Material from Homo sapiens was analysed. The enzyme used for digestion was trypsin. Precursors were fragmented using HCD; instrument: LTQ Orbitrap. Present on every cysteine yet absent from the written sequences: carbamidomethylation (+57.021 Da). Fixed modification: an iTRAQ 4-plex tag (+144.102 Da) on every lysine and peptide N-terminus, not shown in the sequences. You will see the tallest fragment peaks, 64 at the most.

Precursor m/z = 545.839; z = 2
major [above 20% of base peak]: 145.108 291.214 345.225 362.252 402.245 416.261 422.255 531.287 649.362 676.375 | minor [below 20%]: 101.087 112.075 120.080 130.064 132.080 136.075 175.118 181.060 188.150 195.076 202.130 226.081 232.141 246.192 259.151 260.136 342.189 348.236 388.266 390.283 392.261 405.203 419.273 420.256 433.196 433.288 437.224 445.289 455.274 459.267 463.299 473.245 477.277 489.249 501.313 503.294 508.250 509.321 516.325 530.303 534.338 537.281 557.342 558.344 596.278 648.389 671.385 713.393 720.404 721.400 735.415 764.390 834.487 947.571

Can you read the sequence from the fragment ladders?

The precursor at m/z 545.839 with charge 2+ has a neutral mass of 1089.663 Da.

y ladder from the C-terminus, baseline water + proton = 19.018:
y1 291.214: +272.196 = K(+144.10)
y2 362.252: +71.038 = A
y3 463.299: +101.047 = T
y4 534.338: +71.039 = A
y5 649.362: +115.024 = D
y6 720.404: +71.042 = A
MH+ - last y ion: 370.27 = maybe L/I + L/I, after taking off the terminal +144.10

Together the steps give (370.27 Da)ADATAK, with each open stretch written as its mass.

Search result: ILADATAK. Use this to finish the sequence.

370.27 = [+144.1021]-IL (calculated 370.270)
The whole peptide comes to 1089.664 Da, against 1089.663 measured.

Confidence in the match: almost certain
Ions assigned:
cleaved tag 145.108
y1 291.214
y2-NH3 345.225
y2 362.252
y3-H2O 445.289
y3 463.299
y4-H2O 516.325
y4 534.338
b4 557.342
y5 649.362
y6 720.404